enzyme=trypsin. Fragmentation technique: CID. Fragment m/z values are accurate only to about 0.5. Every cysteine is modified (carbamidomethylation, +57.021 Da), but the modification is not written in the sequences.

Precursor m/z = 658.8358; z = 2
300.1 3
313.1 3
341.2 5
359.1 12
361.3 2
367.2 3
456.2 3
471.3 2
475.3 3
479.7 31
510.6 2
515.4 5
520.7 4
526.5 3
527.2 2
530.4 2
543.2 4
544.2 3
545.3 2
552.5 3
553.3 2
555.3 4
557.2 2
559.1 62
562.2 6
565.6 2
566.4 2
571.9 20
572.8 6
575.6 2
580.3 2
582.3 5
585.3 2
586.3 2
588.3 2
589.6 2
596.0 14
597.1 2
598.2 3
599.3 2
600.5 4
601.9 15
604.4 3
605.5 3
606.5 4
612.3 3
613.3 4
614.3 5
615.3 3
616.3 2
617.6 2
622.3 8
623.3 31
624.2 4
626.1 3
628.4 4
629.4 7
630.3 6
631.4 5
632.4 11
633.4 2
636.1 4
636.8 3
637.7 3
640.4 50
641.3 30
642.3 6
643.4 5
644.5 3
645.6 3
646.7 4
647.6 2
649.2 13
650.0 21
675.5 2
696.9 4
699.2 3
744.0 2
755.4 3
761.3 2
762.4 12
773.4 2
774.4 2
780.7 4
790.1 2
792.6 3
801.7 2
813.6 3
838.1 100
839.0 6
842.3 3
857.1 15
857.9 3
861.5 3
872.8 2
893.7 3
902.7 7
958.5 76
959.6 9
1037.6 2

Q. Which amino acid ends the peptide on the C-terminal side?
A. R, arginine.

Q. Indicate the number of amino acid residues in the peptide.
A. Its length is 12 residues.

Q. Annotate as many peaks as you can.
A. y3 = 361.3 | y4 = 475.3 | y5 = 562.2 | y6 = 675.5 | y7 = 762.4 | y8 = 861.5 | y9 = 958.5 | y9^2+ = 479.7 | b3 = 359.1 | b4 = 456.2 | b5 = 555.3 | b7 = 755.4 | b8 = 842.3 | b3-H2O = 341.2 | a5 = 527.2 | p-H2O^2+ = 650.0 | y9 iso1 = 959.6

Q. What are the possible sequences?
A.
1) DGWPVSLSNSVR, probability 99%

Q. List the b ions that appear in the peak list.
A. b3, b4, b5, b7 and b8.

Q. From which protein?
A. Hemicentin-1 (HMCN1, Q96RW7), residues 2423 to 2434.

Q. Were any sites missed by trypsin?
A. No missed sites.